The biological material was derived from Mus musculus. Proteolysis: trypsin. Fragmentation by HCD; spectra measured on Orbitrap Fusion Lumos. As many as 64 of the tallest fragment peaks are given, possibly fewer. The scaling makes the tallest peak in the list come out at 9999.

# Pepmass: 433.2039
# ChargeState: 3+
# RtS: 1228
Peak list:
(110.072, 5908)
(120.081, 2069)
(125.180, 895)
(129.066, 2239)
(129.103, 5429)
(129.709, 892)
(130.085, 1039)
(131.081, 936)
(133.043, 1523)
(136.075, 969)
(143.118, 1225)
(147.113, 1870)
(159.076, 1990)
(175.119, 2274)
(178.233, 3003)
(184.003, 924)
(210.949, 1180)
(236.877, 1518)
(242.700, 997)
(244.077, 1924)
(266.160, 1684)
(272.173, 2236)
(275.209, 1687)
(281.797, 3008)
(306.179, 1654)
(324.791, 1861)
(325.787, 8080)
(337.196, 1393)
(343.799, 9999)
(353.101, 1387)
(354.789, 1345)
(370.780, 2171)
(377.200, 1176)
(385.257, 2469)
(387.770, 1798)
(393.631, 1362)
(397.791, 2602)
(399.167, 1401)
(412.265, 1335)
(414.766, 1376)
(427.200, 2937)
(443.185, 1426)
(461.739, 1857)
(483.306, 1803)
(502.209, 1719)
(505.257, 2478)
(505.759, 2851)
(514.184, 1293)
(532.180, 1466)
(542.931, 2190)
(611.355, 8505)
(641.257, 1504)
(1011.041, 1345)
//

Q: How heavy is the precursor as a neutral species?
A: From (m/z − 1.00728) × 3 we get 1296.590 Da.

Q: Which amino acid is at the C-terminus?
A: Arginine [R].

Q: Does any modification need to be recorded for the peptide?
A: Reportable modification: yes; carbamidomethylation on C2.

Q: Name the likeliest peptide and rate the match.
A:
  QC[Carbamidomethyl]SSSHPEPIR (fairly high, 95%)

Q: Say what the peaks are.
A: 110.072: immonium H, 133.043: immonium C(cam), 175.119: y1, 306.179: y5++, 385.257: y3, 427.200: p-H2O+++, 461.739: y8++, 505.257: y9++, 505.759: y9++ 13C, 532.180: b5-H2O, 611.355: y5